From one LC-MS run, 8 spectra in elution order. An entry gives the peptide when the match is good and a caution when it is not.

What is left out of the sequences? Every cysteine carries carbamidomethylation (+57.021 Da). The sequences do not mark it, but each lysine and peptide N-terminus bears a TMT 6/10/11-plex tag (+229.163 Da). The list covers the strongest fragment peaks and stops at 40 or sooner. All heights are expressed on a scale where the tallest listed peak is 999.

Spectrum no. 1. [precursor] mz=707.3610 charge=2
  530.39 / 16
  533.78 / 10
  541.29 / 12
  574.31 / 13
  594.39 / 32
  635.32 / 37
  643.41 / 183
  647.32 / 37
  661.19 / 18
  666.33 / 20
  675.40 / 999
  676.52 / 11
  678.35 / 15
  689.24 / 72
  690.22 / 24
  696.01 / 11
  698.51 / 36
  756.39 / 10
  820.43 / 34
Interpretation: EQM(+15.99)ADM(+15.99)AK
How sure: low
Fragment matches: [(594.39, "y3"), (698.51, "prec-H2O 2+"), (820.43, "b5")]

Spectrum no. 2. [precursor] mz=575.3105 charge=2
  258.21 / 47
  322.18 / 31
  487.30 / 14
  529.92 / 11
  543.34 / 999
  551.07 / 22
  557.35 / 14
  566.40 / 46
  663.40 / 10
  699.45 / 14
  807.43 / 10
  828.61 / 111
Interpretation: QEVLEM(+15.99)R
How sure: moderate
Alternatives: EQVLEM(+15.99)R - very low
Different peptides fit this precursor.
Fragment matches (top candidate): [(322.18, "y2"), (487.30, "b2"), (566.40, "prec-H2O 2+"), (663.40, "y5"), (699.45, "b4"), (828.61, "b5")]

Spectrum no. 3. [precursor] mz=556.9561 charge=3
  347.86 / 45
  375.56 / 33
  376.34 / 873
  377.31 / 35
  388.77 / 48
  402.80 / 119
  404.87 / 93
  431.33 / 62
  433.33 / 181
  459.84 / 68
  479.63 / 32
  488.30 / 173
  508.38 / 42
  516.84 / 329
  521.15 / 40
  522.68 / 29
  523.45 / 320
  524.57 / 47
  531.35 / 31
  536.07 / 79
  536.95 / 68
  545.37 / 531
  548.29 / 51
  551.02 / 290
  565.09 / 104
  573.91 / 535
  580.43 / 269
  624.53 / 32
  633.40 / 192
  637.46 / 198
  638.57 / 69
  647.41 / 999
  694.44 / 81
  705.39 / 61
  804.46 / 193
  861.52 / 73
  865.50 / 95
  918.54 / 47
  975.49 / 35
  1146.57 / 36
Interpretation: NSCNVGGGGGGFK
How sure: very high
Modifications: only the fixed ones
Elemental formula: C64[13C]8H115N19[15N]2O22S
Calculated mass: 1667.8455 Da
Mass error: +0.6 ppm
Protein: 7SK snRNA methylphosphate capping enzyme (MEPCE, Q7L2J0)
Taxon: Homo sapiens
Fragment matches: [(347.86, "y5 2+"), (376.34, "y1"), (377.31, "y1 M+1"), (402.80, "b5 2+"), (404.87, "y7 2+"), (431.33, "b2"), (433.33, "y8 2+"), (459.84, "b7 2+"), (488.30, "b8 2+"), (516.84, "b9 2+"), (523.45, "y2"), (524.57, "y2 M+1"), (545.37, "b10 2+"), (551.02, "prec-H2O 3+"), (565.09, "b11-H2O 2+"), (573.91, "b11 2+"), (580.43, "y3"), (637.46, "y4"), (638.57, "y4 M+1"), (647.41, "b12 2+"), (694.44, "y5"), (705.39, "b4"), (804.46, "b5"), (861.52, "b6"), (865.50, "y8"), (918.54, "b7"), (975.49, "b8"), (1146.57, "b11")]

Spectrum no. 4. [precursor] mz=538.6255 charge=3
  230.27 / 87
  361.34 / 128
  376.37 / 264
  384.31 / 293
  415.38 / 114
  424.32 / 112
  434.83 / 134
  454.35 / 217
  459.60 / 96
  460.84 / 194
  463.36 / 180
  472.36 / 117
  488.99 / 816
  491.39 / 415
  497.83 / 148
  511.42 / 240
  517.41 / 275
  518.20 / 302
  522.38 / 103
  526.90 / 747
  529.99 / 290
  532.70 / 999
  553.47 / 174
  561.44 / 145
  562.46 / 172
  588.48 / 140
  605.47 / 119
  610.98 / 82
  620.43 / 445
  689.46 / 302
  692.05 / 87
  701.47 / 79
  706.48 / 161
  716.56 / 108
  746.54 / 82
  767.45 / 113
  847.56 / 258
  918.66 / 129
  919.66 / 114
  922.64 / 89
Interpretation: FLAQGTM(+15.99)EDK
How sure: very high
Modifications: oxidation on M7
Elemental formula: C65[13C]8H118N14[15N]2O22S
Calculated mass: 1612.8536 Da
Mass error: +0.6 ppm
Protein: Transcriptional regulator ATRX (ATRX, P46100)
Taxon: Homo sapiens
Fragment matches: [(376.37, "y1"), (384.31, "y4 2+"), (415.38, "b6-H2O 2+"), (424.32, "b6 2+"), (434.83, "y5 2+"), (463.36, "y6 2+"), (472.36, "b2-H2O"), (488.99, "b7-H2O 2+"), (491.39, "y2"), (497.83, "b7 2+"), (532.70, "prec-H2O 3+"), (553.47, "b8-H2O 2+"), (561.44, "b3"), (562.46, "b8 2+"), (620.43, "y3"), (689.46, "b4"), (746.54, "b5"), (767.45, "y4"), (847.56, "b6")]

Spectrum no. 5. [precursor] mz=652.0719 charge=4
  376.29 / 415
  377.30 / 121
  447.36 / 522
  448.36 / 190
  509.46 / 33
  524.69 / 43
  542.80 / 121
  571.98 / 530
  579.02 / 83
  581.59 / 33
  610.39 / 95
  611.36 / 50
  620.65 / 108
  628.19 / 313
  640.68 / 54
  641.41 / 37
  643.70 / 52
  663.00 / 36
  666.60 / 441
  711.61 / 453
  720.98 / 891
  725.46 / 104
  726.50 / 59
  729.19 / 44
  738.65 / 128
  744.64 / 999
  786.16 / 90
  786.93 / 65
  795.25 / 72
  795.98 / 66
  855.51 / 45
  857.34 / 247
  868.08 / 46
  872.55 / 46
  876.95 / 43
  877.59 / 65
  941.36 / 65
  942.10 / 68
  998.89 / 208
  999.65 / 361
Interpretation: IHENHDSVYYTYEDYAK
How sure: very high
Modifications: only the fixed ones
Elemental formula: C113[13C]8H171N25[15N]2O37
Calculated mass: 2604.2538 Da
Mass error: +1.8 ppm
Protein: A-kinase anchor protein 11 (AKAP11, Q9UKA4)
Taxon: Homo sapiens
Fragment matches: [(376.29, "y1"), (377.30, "y1 M+1"), (447.36, "y2"), (448.36, "y2 M+1"), (509.46, "y6 2+"), (610.39, "y3"), (611.36, "y3 M+1"), (641.41, "y8 2+"), (663.00, "b9 2+"), (666.60, "y14 3+"), (725.46, "y4"), (726.50, "y4 M+1"), (744.64, "b10 2+"), (786.16, "b11-H2O 2+"), (795.25, "b11 2+"), (942.10, "y13 2+"), (998.89, "y14 2+ or b14 2+")]

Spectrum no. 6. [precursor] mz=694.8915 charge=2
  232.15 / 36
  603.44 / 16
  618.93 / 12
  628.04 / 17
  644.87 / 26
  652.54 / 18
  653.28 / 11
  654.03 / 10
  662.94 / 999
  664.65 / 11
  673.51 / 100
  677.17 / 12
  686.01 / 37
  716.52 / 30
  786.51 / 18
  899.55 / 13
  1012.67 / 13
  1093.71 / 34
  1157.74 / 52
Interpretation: M(+15.99)LLLPSAADGR
How sure: very high
Modifications: oxidation on M1
Elemental formula: C57[13C]4H106N15[15N]O18S
Calculated mass: 1387.7696 Da
Mass error: -0.8 ppm
Protein: DnaJ homolog subfamily C member 2 (DNAJC2, Q99543)
Taxon: Homo sapiens
Fragment matches: [(232.15, "y2"), (603.44, "b3"), (673.51, "y7"), (686.01, "prec-H2O 2+"), (716.52, "b4"), (1157.74, "b9")]

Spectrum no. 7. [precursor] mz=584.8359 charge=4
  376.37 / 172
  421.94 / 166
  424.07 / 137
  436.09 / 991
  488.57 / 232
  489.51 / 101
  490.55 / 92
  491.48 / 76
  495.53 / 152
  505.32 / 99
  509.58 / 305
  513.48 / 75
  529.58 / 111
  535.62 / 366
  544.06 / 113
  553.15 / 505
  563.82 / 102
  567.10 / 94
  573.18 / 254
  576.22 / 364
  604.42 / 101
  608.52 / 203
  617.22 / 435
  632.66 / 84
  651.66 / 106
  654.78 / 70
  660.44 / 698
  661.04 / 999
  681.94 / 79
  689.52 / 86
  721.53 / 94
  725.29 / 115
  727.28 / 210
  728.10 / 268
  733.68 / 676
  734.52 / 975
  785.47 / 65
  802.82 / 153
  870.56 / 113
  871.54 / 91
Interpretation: FQVEHFSQEELKK
How sure: very high
Modifications: only the fixed ones
Elemental formula: C99[13C]12H173N22[15N]3O29
Calculated mass: 2335.3145 Da
Mass error: +0.0 ppm
Protein: CDK5 regulatory subunit-associated protein 2 (CDK5RAP2, Q96SN8)
Taxon: Homo sapiens
Fragment matches: [(376.37, "y1"), (424.07, "y3 2+"), (436.09, "b5 2+"), (505.32, "b2"), (509.58, "b6 2+"), (535.62, "y9 3+"), (553.15, "b7 2+ or y5 2+"), (604.42, "b3"), (617.22, "y6 2+ or b8 2+"), (660.44, "y7 2+"), (733.68, "y2"), (802.82, "y9 2+ or b11 2+"), (870.56, "b5")]

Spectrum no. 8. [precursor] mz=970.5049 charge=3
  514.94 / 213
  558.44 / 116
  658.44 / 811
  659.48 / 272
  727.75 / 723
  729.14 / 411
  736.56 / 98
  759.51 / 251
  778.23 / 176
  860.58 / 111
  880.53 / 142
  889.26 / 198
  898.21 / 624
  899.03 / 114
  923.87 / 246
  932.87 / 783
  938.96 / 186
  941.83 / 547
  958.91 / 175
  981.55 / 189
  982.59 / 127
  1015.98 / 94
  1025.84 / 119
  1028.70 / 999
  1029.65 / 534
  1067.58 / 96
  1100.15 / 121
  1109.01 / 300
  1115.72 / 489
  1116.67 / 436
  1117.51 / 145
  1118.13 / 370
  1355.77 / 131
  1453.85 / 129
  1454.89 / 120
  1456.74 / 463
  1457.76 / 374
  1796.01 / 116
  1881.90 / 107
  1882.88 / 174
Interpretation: SSSLEM(+15.99)TPYNTPQLSPATTPANK
How sure: high
Modifications: oxidation on M6
Elemental formula: C120[13C]8H207N29[15N]2O43S
Calculated mass: 2908.4894 Da
Mass error: +1.2 ppm
Protein: GTPase-activating protein and VPS9 domain-containing protein 1 (GAPVD1, Q14C86)
Taxon: Homo sapiens
Fragment matches: [(514.94, "y8 2+"), (558.44, "y9 2+"), (658.44, "y4"), (659.48, "y4 M+1"), (727.75, "y12 2+"), (729.14, "b11 2+"), (759.51, "y5"), (778.23, "y13 2+"), (860.58, "y6"), (880.53, "b6"), (889.26, "b14-H2O 2+"), (898.21, "b14 2+"), (941.83, "b15 2+"), (981.55, "b7"), (982.59, "b7 M+1"), (1015.98, "y17 2+"), (1025.84, "b17 2+"), (1028.70, "y8"), (1029.65, "y8 M+1"), (1115.72, "y9"), (1116.67, "y9 M+1"), (1355.77, "b10"), (1453.85, "y12"), (1454.89, "y12 M+1"), (1456.74, "b11"), (1457.76, "b11 M+1"), (1881.90, "b15")]

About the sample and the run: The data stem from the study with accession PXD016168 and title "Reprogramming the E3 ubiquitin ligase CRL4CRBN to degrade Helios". Sample species: Homo sapiens. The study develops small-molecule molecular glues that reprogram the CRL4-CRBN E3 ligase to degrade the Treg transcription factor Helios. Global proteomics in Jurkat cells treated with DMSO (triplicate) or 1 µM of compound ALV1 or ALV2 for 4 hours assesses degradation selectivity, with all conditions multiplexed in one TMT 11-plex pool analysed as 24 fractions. Conditions of this sample: run type: fraction series; strain: Jurkat; material: cells; health: T-cell acute lymphoblastic leukemia cell line; time: 4 hours; tmt channels: vehicle (DMSO) x3, ALV1 1 µM, ALV2 1 µM; fraction: 15. The protease used was trypsin. Acquisition details: instrument Orbitrap Fusion Lumos, fragmentation CID. The fragment scans are low resolution (about ±0.5 m/z).